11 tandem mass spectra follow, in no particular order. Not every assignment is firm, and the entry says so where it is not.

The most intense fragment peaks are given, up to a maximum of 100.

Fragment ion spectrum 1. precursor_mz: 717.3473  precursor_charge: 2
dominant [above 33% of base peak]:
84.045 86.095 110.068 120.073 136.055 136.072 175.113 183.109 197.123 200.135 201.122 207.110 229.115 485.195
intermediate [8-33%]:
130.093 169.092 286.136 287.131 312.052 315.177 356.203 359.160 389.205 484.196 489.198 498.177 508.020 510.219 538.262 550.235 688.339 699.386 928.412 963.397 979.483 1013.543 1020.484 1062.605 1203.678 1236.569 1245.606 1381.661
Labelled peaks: -
Possible peptides: no peptide assigned

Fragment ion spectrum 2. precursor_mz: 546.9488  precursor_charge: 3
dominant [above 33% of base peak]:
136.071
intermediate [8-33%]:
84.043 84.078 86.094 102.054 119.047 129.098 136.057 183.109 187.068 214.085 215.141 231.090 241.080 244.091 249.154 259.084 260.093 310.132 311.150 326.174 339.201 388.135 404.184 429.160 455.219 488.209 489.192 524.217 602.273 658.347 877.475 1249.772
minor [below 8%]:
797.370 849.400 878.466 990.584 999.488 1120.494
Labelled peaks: -
Possible peptides: no confident match

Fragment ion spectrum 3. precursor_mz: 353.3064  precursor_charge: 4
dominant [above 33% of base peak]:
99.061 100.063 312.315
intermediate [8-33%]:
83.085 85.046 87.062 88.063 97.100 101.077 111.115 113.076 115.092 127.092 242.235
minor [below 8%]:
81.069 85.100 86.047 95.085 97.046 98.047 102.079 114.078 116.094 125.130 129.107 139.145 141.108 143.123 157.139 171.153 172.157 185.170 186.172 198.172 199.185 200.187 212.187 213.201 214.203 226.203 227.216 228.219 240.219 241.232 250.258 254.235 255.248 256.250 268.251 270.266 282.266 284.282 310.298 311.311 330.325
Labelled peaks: -
Possible peptides: none found

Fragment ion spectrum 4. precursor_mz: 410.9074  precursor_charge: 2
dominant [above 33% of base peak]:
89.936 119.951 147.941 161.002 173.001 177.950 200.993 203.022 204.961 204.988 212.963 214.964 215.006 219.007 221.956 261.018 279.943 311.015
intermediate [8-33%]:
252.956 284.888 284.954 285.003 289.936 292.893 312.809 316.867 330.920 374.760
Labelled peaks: -
Possible peptides: no peptide assigned

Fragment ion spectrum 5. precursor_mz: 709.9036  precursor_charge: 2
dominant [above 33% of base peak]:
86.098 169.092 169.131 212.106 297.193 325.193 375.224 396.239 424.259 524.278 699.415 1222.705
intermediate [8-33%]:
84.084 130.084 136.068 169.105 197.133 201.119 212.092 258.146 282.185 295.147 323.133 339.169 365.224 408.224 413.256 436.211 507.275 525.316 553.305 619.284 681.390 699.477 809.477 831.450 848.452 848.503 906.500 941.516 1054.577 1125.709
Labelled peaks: -
Possible peptides: none found

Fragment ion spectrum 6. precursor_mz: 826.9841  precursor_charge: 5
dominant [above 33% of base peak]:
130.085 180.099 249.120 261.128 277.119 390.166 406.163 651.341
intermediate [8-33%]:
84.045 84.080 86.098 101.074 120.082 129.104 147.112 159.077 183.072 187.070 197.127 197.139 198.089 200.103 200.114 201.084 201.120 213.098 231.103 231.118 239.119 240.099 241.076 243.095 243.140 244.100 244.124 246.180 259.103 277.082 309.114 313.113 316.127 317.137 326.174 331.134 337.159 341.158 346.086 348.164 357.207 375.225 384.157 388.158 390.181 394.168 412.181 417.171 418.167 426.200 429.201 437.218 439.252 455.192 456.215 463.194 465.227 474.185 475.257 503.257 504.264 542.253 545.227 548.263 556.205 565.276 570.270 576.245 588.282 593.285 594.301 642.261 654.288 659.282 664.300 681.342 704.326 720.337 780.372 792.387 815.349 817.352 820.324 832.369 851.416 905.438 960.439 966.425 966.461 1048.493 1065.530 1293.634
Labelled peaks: 147.112: y1 | 246.180: y2 | 375.225: y3 | 504.264: y4 | 651.341: y5 | 326.174: y5 2+ | 780.372: y6 | 851.416: y7 | 966.425: y8 | 1065.530: y9 | 570.270: y15 3+ | 261.128: b2 | 390.166: b3 | 503.257: b4 | 548.263: b9 2+ | 129.104: y1-H2O | 130.085: y1-NH3 | 357.207: y3-H2O | 244.124: y4-NH3 2+ | 1048.493: y9-NH3 | 197.127: b2-CH4SO | 475.257: a4 | 337.159: int(QHA) | 406.163: int(EFE) | 429.201: int(DDVV) | 474.185: int(KDDD) | 84.045: imm. E-H2O | 84.080: imm. K-NH3 | 86.098: imm. L/I | 120.082: imm. F
Possible peptides:
1. LM(ox)EIAQQQHAQQQAGSADAQASNAKDDDVVDAEFEEVK	90%
Mods: oxidation on M2
Share of listed intensity explained: 36%
Cleavages seen: 14 of 37
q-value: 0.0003

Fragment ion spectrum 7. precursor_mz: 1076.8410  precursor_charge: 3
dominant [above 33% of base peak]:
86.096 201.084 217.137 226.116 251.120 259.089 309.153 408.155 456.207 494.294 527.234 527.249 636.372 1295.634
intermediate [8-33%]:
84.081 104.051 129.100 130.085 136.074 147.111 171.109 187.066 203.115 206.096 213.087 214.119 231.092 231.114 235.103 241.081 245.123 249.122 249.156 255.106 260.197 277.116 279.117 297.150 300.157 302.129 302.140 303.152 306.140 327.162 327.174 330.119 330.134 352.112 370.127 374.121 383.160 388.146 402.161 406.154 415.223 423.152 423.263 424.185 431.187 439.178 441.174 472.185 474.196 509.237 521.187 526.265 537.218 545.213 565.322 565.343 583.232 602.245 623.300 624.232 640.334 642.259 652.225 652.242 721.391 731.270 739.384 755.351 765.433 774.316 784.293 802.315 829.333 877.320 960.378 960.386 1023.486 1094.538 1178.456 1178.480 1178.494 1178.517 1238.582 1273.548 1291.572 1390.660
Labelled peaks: 147.111: y1 | 260.197: y2 | 423.263: y3 | 494.294: y4 | 565.343: y5 | 636.372: y6 | 1023.486: y9 | 1094.538: y10 | 1238.582: y12 | 1295.634: y13 | 279.117: b2 | 408.155: b3 | 652.225: b5 | 1178.456: b10 | 1291.572: b11 | 130.085: y1-NH3 | 1390.660: y14-H2O | 731.270: b6-H2O | 960.378: b8-H2O | 1273.548: b11-H2O | 251.120: a2 | 624.232: a5 | 214.119: int(AAA) | 300.157: int(IGE) | 374.121: int(EED) | 456.207: int(PQTE) | 521.187: int(FEED) | 527.249: int(PQTEA) | 640.334: int(PQTEAI) | 84.081: imm. K-NH3 | 86.096: imm. L/I | 104.051: imm. M | 136.074: imm. Y
Possible peptides:
1. MFEEDPQTEAIVMIGEIGGSAEEEAAAYIK	99%
Mods: none
Share of listed intensity explained: 39%
Cleavages seen: 15 of 29
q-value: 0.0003

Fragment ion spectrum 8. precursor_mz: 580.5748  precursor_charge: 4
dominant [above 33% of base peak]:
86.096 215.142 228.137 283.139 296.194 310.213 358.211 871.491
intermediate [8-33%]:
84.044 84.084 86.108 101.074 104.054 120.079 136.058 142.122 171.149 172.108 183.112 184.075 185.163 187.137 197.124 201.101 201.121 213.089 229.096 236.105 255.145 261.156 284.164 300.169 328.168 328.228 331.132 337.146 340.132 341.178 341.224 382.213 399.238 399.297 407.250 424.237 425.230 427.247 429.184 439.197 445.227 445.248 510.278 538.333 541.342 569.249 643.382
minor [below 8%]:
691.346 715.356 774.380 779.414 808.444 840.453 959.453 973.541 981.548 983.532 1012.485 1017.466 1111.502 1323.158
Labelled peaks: 261.156: y2 | 358.211: y3 | 445.248: y4 | 643.382: y6 | 871.491: y8 | 215.142: b2 | 328.228: b3 | 341.178: y3-NH3 | 981.548: y9-H2O | 310.213: b3-H2O | 538.333: b5-NH3 | 284.164: int(VSP) | 341.224: int(LVQ) | 382.213: int(PGQV) | 84.044: imm. Q-NH3 | 86.096: imm. L/I | 101.074: imm. Q | 104.054: imm. M
Possible peptides:
1. LTLVQVVDAPGQVQPMVVSPNK	90%
Mods: none
Share of listed intensity explained: 34%
Cleavages seen: 7 of 21
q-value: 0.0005

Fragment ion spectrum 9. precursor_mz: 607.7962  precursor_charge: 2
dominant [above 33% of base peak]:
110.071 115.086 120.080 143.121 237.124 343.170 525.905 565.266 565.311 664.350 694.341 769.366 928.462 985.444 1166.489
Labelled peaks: 565.266: y4 | 664.350: y5 | 928.462: y7 | 115.086: a2 | 120.080: imm. F
Possible peptides:
1. AASGTYVFNER	80%

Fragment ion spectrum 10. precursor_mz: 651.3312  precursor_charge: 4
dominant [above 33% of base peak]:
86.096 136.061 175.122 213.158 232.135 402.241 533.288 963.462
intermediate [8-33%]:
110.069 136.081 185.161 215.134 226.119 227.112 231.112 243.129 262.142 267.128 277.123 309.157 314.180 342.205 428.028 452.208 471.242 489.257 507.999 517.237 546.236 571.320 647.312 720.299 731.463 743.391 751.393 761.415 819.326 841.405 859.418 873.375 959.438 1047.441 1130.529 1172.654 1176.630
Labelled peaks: 175.122: y1 | 402.241: y4 | 533.288: y5 | 963.462: y9 | 213.158: b2 | 342.205: b3 | 314.180: y3-NH3 | 743.391: y7-H2O | 185.161: a2 | 86.096: imm. L/I
Possible peptides:
1. IVEFIEKPDEPQTLDSDLMAVGR	85%
Mods: none
Share of listed intensity explained: 38%
Cleavages seen: 6 of 22
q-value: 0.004

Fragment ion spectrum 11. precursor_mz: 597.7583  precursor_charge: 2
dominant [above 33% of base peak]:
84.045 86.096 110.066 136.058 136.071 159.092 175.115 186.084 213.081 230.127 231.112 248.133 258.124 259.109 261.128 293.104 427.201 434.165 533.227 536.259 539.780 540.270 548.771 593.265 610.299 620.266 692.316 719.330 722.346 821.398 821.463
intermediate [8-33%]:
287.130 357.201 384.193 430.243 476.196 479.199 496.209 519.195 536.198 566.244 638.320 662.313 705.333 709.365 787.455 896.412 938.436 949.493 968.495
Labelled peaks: -
Possible peptides: none found

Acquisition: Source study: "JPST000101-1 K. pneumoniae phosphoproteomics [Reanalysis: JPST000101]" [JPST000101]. The sample comes from Klebsiella pneumoniae. The protein sample was treated with trypsin for digestion. MS instrument: TripleTOF 5600.